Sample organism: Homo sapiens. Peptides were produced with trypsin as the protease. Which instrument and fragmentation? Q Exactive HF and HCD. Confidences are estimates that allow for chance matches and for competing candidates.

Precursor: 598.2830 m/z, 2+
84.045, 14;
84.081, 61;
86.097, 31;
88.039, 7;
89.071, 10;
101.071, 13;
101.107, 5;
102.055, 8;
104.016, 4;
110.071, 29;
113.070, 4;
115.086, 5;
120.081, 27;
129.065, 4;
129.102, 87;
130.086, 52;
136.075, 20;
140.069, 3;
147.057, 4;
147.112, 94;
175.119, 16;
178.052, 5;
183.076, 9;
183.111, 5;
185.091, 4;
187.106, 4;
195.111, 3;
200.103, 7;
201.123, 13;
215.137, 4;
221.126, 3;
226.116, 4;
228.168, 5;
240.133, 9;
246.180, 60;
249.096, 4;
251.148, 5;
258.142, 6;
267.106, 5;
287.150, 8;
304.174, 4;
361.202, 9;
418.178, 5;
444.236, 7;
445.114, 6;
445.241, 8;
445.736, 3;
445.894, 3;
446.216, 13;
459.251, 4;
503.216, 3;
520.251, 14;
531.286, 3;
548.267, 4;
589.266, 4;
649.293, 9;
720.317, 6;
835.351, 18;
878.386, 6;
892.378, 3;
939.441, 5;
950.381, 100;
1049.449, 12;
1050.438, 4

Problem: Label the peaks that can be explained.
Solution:
147.112 → y1
246.180 → y2
361.202 → y3
892.378 → y8
304.174 → b2
520.251 → b4
649.293 → b5
720.317 → b6
835.351 → b7
418.178 → b7(2+)
950.381 → b8
1049.449 → b9
129.102 → y1-H2O
130.086 → y1-NH3
228.168 → y2-H2O
287.150 → b2-NH3
503.216 → b4-NH3
589.266 → precursor-H2O(2+)
84.045 → Imm-E-H2O
84.081 → Imm-K-NH3
88.039 → Imm-D
101.107 → Imm-K
102.055 → Imm-E
120.081 → Imm-F

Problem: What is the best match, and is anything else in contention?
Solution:
1. FRTDEADDVK 0.99

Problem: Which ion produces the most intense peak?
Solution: Ion b8 is the peak at m/z 950.381: the first 8 residues (FRTDEADD), charge 1+.